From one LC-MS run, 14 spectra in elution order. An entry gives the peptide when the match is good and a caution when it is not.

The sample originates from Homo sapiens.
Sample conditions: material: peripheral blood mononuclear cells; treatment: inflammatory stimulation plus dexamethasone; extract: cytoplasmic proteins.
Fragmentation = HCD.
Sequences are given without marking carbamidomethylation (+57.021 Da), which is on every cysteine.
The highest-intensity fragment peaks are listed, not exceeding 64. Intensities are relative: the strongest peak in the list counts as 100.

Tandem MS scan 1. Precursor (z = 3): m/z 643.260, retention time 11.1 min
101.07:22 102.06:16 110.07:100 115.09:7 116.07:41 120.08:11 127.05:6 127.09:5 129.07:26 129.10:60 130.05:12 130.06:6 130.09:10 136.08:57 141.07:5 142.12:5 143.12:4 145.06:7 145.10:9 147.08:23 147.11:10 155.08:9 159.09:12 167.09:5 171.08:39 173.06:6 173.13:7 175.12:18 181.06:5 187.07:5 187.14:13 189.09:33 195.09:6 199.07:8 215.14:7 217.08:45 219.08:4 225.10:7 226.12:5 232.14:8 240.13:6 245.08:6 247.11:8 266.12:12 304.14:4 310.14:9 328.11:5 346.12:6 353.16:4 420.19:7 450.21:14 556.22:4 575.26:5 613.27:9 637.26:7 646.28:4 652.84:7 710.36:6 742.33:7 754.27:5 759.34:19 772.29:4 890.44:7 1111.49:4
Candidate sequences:
* TDEYDGHSTYPSHQYQ (90%)
Calculated mass: 1926.7656 Da
Share of listed intensity explained: 50%
Cleavages seen: 6 of 15
Source protein: Flavin reductase (NADPH) (BLVRB, P30043)
Measured neutral mass: 1926.758 Da
Ions assigned: 101.07 is imm Q; 102.06 is imm E; 110.07 is imm H; 129.07 is y1-H2O; 130.05 is y1-NH3; 136.08 is imm Y; 147.08 is y1; 189.09 is a2; 199.07 is b2-H2O; 217.08 is b2; 310.14 is y2; 328.11 is b3-H2O; 346.12 is b3; 353.16 is internal-SHQ; 420.19 is y3-H2O; 450.21 is internal-PSHQ; 575.26 is y4; 613.27 is internal-PSHQY; 637.26 is precursor-H2O+++; 759.34 is y6

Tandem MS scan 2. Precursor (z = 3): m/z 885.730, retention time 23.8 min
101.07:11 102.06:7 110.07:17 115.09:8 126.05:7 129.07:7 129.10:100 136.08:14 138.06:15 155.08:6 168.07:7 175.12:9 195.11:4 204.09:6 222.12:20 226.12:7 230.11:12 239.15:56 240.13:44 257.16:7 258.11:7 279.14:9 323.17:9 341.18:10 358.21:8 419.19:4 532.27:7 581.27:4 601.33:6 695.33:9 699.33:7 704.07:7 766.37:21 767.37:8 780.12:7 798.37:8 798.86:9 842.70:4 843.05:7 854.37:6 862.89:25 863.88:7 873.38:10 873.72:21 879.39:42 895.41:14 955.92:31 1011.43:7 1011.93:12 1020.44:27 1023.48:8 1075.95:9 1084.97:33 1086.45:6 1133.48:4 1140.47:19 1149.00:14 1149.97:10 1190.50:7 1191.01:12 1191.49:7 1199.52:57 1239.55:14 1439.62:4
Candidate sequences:
* QKTQEEGEERAESEQEAYLRED via the M+1 peak (90%)
Calculated mass: 2653.1740 Da
Share of listed intensity explained: 63%
Cleavages seen: 15 of 21
Source protein: Diablo IAP-binding mitochondrial protein (DIABLO, Q9NR28)
Measured neutral mass: 2654.168 Da (M+1 peak)
Ions assigned: 101.07 is a1; 102.06 is imm E; 136.08 is imm Y; 230.11 is internal-TQ; 239.15 is b2-H2O; 240.13 is b2-NH3; 257.16 is b2; 258.11 is internal-QE; 341.18 is b3-NH3; 358.21 is b3; 419.19 is y3; 532.27 is y4; 695.33 is y5; 699.33 is b12-H2O++; 766.37 is y6; 798.37 is y13++; 798.86 is y13++ isotope; 854.37 is y14-NH3++; 862.89 is y14++; 879.39 is precursor-H2O+++; 895.41 is y7; 955.92 is y16++; 1011.43 is y17-H2O++; 1011.93 is y17-NH3++; 1020.44 is y17++; 1023.48 is y8; 1075.95 is y18-H2O++; 1084.97 is y18++; 1140.47 is y19-NH3++; 1149.00 is y19++; 1190.50 is y20-H2O++; 1191.01 is y20-NH3++; 1199.52 is y20++; 1239.55 is y10; 1439.62 is y12

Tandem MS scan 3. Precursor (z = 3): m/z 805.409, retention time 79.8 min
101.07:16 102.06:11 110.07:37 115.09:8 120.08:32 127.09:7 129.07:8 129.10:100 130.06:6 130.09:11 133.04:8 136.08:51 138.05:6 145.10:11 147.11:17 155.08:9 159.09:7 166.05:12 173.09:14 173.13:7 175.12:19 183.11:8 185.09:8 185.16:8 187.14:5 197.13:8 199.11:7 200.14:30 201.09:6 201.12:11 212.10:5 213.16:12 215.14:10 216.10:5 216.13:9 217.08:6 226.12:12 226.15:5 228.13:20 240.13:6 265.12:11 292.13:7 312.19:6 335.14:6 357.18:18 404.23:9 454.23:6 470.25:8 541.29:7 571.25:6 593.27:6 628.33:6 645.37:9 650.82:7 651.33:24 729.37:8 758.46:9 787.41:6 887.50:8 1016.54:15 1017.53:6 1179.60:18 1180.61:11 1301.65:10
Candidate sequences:
* KAEAESLYQSKYEELQITAGR (90%)
Calculated mass: 2413.2125 Da
Share of listed intensity explained: 26%
Cleavages seen: 9 of 20
Source protein: Keratin, type II cytoskeletal 1 (KRT1, P04264)
Measured neutral mass: 2413.205 Da
Ions assigned: 101.07 is imm Q; 102.06 is imm E; 136.08 is imm Y; 175.12 is y1; 183.11 is b2-NH3; 200.14 is b2; 404.23 is y4; 645.37 is y6; 729.37 is b7; 758.46 is y7; 887.50 is y8; 1016.54 is y9; 1179.60 is y10

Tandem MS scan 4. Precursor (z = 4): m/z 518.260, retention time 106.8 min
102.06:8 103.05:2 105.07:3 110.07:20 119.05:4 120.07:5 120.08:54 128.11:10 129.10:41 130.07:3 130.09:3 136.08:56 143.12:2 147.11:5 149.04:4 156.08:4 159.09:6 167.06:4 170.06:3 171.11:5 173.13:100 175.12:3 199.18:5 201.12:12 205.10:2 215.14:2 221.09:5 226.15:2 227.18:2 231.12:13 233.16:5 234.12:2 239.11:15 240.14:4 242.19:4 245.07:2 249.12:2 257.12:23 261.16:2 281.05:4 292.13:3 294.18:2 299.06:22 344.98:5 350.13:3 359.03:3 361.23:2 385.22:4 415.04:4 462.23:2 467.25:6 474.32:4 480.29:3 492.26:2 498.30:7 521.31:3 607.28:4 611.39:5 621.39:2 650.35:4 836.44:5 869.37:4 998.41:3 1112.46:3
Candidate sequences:
* SIYGEKFEDENFILKHT (90%)
Calculated mass: 2069.0106 Da
Share of listed intensity explained: 61%
Cleavages seen: 6 of 16
Source protein: Peptidyl-prolyl cis-trans isomerase A (PPIA, P62937)
Measured neutral mass: 2069.011 Da
Ions assigned: 102.06 is y1-H2O; 110.07 is imm H; 120.07 is y1; 120.08 is imm F; 136.08 is imm Y; 173.13 is a2; 199.18 is internal-IL-CO; 201.12 is b2; 221.09 is internal-YG; 227.18 is internal-IL; 233.16 is internal-FI-CO; 239.11 is y2-H2O; 242.19 is internal-LK; 245.07 is internal-ED; 257.12 is y2; 261.16 is internal-FI; 350.13 is internal-YGE; 385.22 is y3; 462.23 is internal-GEKF; 480.29 is y4-H2O; 498.30 is y4; 611.39 is y5

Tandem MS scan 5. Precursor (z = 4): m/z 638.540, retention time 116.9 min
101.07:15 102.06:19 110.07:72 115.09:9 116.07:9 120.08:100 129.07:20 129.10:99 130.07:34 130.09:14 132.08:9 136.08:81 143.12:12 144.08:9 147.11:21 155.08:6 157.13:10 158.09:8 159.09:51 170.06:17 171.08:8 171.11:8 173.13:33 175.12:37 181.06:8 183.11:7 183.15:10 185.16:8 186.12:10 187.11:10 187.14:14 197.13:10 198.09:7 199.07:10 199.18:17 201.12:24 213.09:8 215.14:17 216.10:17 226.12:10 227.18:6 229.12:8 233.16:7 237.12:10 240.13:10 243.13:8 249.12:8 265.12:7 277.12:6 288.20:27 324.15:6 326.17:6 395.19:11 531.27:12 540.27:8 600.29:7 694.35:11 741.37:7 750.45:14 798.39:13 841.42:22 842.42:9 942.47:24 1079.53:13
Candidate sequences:
* TNWDDM(+15.99)EKIWHHTFYNELR (90%)
Calculated mass: 2550.1386 Da
Share of listed intensity explained: 49%
Cleavages seen: 7 of 18
Measured neutral mass: 2550.131 Da
Ions assigned: 102.06 is imm E; 110.07 is imm H; 120.08 is imm F; 136.08 is imm Y; 158.09 is y1-NH3; 159.09 is imm W; 175.12 is y1; 198.09 is b2-H2O; 199.07 is b2-NH3; 215.14 is internal-EL-CO; 216.10 is b2; 243.13 is internal-EL; 249.12 is internal-TF; 288.20 is y2; 324.15 is internal-WH; 531.27 is y8-H2O++; 540.27 is y8++; 600.29 is y9-NH3++; 694.35 is y5; 841.42 is y6; 942.47 is y7; 1079.53 is y8

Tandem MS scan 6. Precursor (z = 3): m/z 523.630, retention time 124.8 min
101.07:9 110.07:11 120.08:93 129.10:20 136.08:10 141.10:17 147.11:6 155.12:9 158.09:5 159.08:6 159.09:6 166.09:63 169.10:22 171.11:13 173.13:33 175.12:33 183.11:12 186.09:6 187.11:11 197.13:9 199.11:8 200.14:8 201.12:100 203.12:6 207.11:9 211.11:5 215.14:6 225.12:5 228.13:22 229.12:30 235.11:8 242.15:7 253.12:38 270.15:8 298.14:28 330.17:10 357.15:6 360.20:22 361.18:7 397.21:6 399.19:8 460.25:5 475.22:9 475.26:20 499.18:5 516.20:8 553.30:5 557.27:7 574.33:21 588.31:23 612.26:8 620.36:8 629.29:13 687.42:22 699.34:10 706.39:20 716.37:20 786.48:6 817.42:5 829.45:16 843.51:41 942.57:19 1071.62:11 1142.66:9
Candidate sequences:
* NITPAEVGVLVGKDR via the M+1 peak (60%)
* N(+0.98)ITPAEVGVLVGKDR (30%)
The extra dalton could be deamidation or an isotope peak.
Source protein: Profilin-1 (PFN1, P07737)
Measured neutral mass: 1567.868 Da (M+1 peak)
Ions assigned for the first candidate: 158.09 is y1-NH3; 175.12 is y1; 200.14 is a2; 211.11 is b2-NH3; 228.13 is b2; 270.15 is internal-TPA; 298.14 is internal-PAE; 397.21 is internal-PAEV; 399.19 is internal-TPAE; 475.26 is y4; 553.30 is internal-PAEVGV; 574.33 is y5; 620.36 is y12++; 687.42 is y6; 786.48 is y7; 843.51 is y8; 942.57 is y9; 1071.62 is y10; 1142.66 is y11

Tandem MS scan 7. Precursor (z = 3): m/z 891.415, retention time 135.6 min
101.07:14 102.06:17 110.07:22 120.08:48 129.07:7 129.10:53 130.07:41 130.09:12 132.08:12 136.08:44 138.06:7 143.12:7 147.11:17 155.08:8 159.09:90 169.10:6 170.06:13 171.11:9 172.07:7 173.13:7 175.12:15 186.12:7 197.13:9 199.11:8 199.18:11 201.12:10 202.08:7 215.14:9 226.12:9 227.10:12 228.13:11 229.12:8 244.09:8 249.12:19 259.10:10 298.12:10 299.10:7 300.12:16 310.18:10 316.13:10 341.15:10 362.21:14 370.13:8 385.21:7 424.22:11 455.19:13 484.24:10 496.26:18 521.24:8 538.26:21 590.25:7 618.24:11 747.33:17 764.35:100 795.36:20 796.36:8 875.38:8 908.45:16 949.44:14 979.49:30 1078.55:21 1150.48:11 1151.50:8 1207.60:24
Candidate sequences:
* KGFYPSDIAVEWESNGQPENNYK (99%)
Calculated mass: 2671.2191 Da
Share of listed intensity explained: 74%
Cleavages seen: 13 of 22
Measured neutral mass: 2671.223 Da
Ions assigned: 101.07 is imm Q; 102.06 is imm E; 120.08 is imm F; 129.10 is y1-H2O; 130.09 is y1-NH3; 136.08 is imm Y; 143.12 is internal-AV-CO; 147.11 is y1; 159.09 is imm W; 169.10 is b2-NH3; 171.11 is internal-AV; 172.07 is internal-NG; 186.12 is b2; 199.11 is internal-PE-CO; 201.12 is internal-DI-CO; 202.08 is internal-SN; 226.12 is internal-QP; 227.10 is internal-PE; 229.12 is internal-DI; 244.09 is internal-EN; 259.10 is internal-SNG; 298.12 is internal-EW-H2O; 300.12 is internal-PSD; 310.18 is y2; 316.13 is internal-EW; 341.15 is internal-PEN; 424.22 is y3; 455.19 is internal-PENN; 484.24 is internal-PSDIA; 496.26 is b4; 521.24 is y4-NH3; 538.26 is y4; 747.33 is y6-NH3; 764.35 is y6; 795.36 is b7; 875.38 is y7-NH3; 908.45 is b8; 949.44 is y8; 979.49 is b9; 1078.55 is b10; 1207.60 is b11

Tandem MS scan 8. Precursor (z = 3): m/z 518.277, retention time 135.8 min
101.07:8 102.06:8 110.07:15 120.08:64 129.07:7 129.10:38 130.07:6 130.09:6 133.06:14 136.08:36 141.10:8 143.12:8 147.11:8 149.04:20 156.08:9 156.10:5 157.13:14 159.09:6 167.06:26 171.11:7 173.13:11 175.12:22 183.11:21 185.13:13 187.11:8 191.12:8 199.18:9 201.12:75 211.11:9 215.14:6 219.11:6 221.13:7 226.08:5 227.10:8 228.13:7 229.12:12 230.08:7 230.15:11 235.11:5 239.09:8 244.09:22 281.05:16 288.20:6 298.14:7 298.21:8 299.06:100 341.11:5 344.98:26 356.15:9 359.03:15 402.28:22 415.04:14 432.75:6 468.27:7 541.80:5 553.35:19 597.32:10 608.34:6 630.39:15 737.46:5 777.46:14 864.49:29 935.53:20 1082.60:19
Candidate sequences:
* LNN(+0.98)QFASFIDKVR (50%)
* LN(+0.98)NQFASFIDKVR (25%)
* LNNQ(+0.98)FASFIDKVR (25%)
Positional isomers that this scan does not fully resolve.
Measured neutral mass: 1551.809 Da
Ions assigned for the first candidate: 101.07 is imm Q; 120.08 is imm F; 175.12 is y1; 211.11 is b2-NH3; 228.13 is b2; 402.28 is y3; 432.75 is y7++; 468.27 is y8++; 541.80 is y9++; 597.32 is y10-NH3++; 630.39 is y5; 777.46 is y6; 864.49 is y7; 935.53 is y8; 1082.60 is y9

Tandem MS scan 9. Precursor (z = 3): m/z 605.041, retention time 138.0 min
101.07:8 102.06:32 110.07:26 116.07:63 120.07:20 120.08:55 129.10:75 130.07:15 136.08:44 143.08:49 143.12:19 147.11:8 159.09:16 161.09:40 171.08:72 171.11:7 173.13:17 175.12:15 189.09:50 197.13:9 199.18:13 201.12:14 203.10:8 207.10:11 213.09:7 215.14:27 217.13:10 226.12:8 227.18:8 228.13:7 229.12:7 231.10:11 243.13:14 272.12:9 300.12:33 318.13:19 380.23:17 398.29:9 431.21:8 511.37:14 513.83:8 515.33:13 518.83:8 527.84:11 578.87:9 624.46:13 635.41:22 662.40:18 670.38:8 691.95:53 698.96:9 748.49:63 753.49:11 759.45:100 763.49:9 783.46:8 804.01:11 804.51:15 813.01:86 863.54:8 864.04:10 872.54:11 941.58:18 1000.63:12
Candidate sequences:
* STELLIRKLPFQRLV (99%)
Calculated mass: 1812.0985 Da
Share of listed intensity explained: 64%
Cleavages seen: 11 of 14
Measured neutral mass: 1812.101 Da
Ions assigned: 101.07 is imm Q; 102.06 is imm E; 120.08 is imm F; 161.09 is a2; 171.08 is b2-H2O; 189.09 is b2; 199.18 is internal-LL-CO; 203.10 is internal-TE-CO; 213.09 is internal-TE-H2O; 215.14 is internal-EL-CO; 227.18 is internal-LL; 231.10 is internal-TE; 243.13 is internal-EL; 300.12 is b3-H2O; 318.13 is b3; 380.23 is y6++; 398.29 is internal-IRK; 431.21 is b4; 511.37 is internal-LIRK; 515.33 is y4; 518.83 is b9-H2O++; 527.84 is b9++; 578.87 is y9++; 635.41 is y10++; 662.40 is y5; 691.95 is y11++; 748.49 is y12++; 759.45 is y6; 783.46 is b13-NH3++; 804.01 is y13-H2O++; 804.51 is y13-NH3++; 813.01 is y13++; 863.54 is y14++; 872.54 is y7; 941.58 is b8; 1000.63 is y8

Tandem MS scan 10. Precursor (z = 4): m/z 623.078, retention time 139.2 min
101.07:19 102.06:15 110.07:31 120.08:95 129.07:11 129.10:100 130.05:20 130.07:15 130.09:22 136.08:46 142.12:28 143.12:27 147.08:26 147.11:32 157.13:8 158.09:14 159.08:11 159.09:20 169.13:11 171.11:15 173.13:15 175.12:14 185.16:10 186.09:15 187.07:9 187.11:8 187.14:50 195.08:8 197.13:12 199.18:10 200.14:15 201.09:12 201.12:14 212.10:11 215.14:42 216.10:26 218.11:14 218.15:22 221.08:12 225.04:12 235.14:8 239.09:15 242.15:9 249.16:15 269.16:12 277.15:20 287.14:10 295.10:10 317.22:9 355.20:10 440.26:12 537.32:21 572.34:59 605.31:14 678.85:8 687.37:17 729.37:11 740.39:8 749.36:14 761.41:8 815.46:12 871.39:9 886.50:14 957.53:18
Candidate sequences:
* ITNAETAKEWFLQAAKDPSAVAK (90%)
Calculated mass: 2488.2962 Da
Share of listed intensity explained: 50%
Cleavages seen: 9 of 22
Source protein: Glucose-6-phosphate isomerase (GPI, P06744)
Measured neutral mass: 2488.283 Da
Ions assigned: 101.07 is imm Q; 102.06 is imm E; 120.08 is imm F; 129.10 is y1-H2O; 130.09 is y1-NH3; 147.11 is y1; 159.09 is imm W; 187.14 is a2; 197.13 is b2-H2O; 200.14 is y2-H2O; 201.12 is y2-NH3; 215.14 is b2; 218.15 is y2; 242.15 is internal-AVA; 287.14 is internal-TNA; 317.22 is y3; 355.20 is internal-PSAV; 572.34 is y6; 687.37 is y7; 815.46 is y8; 886.50 is y9; 957.53 is y10

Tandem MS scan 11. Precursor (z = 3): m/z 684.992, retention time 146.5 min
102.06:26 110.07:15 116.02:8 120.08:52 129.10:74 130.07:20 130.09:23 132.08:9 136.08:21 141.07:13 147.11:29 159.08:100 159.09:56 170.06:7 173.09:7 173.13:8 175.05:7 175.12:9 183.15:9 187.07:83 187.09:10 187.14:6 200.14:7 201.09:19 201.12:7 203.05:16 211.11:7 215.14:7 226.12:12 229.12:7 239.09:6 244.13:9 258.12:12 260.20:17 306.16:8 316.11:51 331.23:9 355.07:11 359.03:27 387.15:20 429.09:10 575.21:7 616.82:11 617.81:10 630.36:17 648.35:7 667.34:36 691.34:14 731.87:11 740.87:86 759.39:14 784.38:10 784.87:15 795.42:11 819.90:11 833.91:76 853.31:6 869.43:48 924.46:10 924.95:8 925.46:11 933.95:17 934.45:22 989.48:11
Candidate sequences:
* DAEAWFTSRTEELNREV (99%)
Calculated mass: 2051.9548 Da
Share of listed intensity explained: 61%
Cleavages seen: 9 of 16
Source protein: Keratin, type I cytoskeletal 19 (KRT19, P08727)
Measured neutral mass: 2051.954 Da
Ions assigned: 102.06 is imm E; 120.08 is imm F; 159.08 is a2; 159.09 is imm W; 173.09 is internal-AE-CO; 187.07 is b2; 201.09 is internal-AE; 229.12 is y2-H2O; 258.12 is internal-AW; 316.11 is b3; 387.15 is b4; 616.82 is y10++; 630.36 is y5; 667.34 is y11++; 731.87 is y12-H2O++; 740.87 is y12++; 759.39 is y6; 833.91 is y13++; 869.43 is y14++; 924.95 is y15-H2O++; 925.46 is y15-H2O++ isotope; 933.95 is y15++; 934.45 is y15++ isotope; 989.48 is y8

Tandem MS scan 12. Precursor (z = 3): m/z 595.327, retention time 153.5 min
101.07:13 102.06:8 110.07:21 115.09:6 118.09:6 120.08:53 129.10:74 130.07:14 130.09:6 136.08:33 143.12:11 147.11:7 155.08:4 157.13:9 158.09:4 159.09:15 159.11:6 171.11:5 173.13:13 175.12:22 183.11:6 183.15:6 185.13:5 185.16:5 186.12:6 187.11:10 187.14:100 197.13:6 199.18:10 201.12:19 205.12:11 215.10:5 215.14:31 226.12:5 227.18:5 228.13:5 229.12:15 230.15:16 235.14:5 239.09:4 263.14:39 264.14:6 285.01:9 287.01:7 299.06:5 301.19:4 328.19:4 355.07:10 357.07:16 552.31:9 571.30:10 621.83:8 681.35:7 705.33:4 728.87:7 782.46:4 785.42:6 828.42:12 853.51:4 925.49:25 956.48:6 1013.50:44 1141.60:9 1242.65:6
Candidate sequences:
* TLIDVTKGQFETYLR (99%)
Calculated mass: 1782.9516 Da
Share of listed intensity explained: 58%
Cleavages seen: 10 of 14
Source protein: Acid ceramidase (ASAH1, Q13510)
Measured neutral mass: 1782.959 Da
Ions assigned: 101.07 is imm Q; 102.06 is imm E; 120.08 is imm F; 136.08 is imm Y; 158.09 is y1-NH3; 173.13 is internal-VT-CO; 175.12 is y1; 183.11 is internal-VT-H2O; 186.12 is internal-KG; 187.11 is internal-DV-CO; 187.14 is a2; 197.13 is b2-H2O; 199.18 is internal-LI-CO; 201.12 is internal-VT; 215.10 is internal-DV; 215.14 is b2; 227.18 is internal-LI; 229.12 is internal-ID; 230.15 is internal-TK; 328.19 is internal-IDV; 552.31 is y4; 571.30 is y9++; 621.83 is y10++; 681.35 is y5; 728.87 is y12++; 785.42 is y13++; 828.42 is y6; 956.48 is y7; 1013.50 is y8; 1141.60 is y9; 1242.65 is y10

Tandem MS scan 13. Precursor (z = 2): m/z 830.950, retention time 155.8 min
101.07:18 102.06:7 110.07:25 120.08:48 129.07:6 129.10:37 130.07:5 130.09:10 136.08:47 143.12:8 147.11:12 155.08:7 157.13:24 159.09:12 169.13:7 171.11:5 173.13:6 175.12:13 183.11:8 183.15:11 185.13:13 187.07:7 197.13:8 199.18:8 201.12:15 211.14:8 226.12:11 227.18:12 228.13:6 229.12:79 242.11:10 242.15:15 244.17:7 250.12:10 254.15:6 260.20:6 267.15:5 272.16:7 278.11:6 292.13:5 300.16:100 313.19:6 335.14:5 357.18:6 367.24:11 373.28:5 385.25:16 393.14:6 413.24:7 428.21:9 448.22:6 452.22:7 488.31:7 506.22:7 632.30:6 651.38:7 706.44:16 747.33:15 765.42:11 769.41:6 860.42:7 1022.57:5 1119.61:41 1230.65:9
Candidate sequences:
* IDAIQPGSINYDLLK via the M+1 peak (90%)
Calculated mass: 1658.8879 Da
Share of listed intensity explained: 68%
Cleavages seen: 11 of 14
Source protein: Plastin-2 (LCP1, P13796)
Measured neutral mass: 1659.885 Da (M+1 peak)
Ions assigned: 101.07 is imm Q; 129.10 is y1-H2O; 130.09 is y1-NH3; 136.08 is imm Y; 147.11 is y1; 155.08 is internal-PG; 157.13 is internal-AI-CO; 185.13 is internal-AI; 187.07 is internal-DA; 199.18 is internal-LL-CO; 201.12 is a2; 226.12 is internal-QP; 227.18 is internal-LL; 228.13 is internal-IN; 229.12 is b2; 242.11 is internal-PGS; 242.15 is internal-IQ; 250.12 is internal-NY-CO; 260.20 is y2; 272.16 is a3; 278.11 is internal-NY; 300.16 is b3; 313.19 is internal-AIQ; 373.28 is y3; 385.25 is a4; 393.14 is internal-NYD; 413.24 is b4; 428.21 is internal-DAIQ; 488.31 is y4; 506.22 is internal-INYD; 632.30 is internal-PGSINY; 651.38 is y5; 765.42 is y6; 1022.57 is y9; 1119.61 is y10; 1230.65 is y11-NH3

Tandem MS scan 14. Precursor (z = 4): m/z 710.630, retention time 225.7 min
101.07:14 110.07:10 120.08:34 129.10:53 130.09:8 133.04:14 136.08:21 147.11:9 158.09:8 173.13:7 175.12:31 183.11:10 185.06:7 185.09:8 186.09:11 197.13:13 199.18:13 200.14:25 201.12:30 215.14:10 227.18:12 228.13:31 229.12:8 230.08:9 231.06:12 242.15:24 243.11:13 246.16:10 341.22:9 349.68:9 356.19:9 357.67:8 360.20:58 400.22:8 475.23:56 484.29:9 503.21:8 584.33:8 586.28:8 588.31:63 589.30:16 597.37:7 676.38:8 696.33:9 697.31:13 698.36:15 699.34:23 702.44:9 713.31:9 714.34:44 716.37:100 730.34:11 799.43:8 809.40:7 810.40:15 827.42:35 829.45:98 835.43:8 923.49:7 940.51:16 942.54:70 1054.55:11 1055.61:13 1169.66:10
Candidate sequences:
* DDLKNQILNLTTDNANILLQIDNAR via the M+1 peak (90%)
Calculated mass: 2837.4883 Da
Share of listed intensity explained: 76%
Cleavages seen: 17 of 24
Source protein: Keratin, type I cytoskeletal 10 (KRT10, P13645)
Measured neutral mass: 2838.491 Da (M+1 peak)
Ions assigned: 101.07 is imm Q; 158.09 is y1-NH3; 175.12 is y1; 186.09 is internal-NA; 197.13 is internal-LT-H2O; 199.18 is internal-IL-CO; 200.14 is internal-LN-CO; 215.14 is internal-LT; 227.18 is internal-IL; 228.13 is internal-LN; 230.08 is internal-DN; 231.06 is b2; 242.15 is internal-QI; 243.11 is internal-NQ; 246.16 is y2; 341.22 is internal-ILN; 349.68 is y6-H2O++; 356.19 is internal-NQI; 357.67 is b6++; 360.20 is y3; 475.23 is y4; 484.29 is internal-LKNQ; 584.33 is b10++; 586.28 is b5; 588.31 is y5; 696.33 is b6-H2O; 697.31 is b6-NH3; 698.36 is y6-H2O; 699.34 is y6-NH3; 714.34 is b6; 716.37 is y6; 799.43 is a7; 810.40 is b7-NH3; 827.42 is b7; 829.45 is y7; 835.43 is b15++; 923.49 is b8-NH3; 940.51 is b8; 942.54 is y8; 1054.55 is b9; 1055.61 is y9; 1169.66 is y10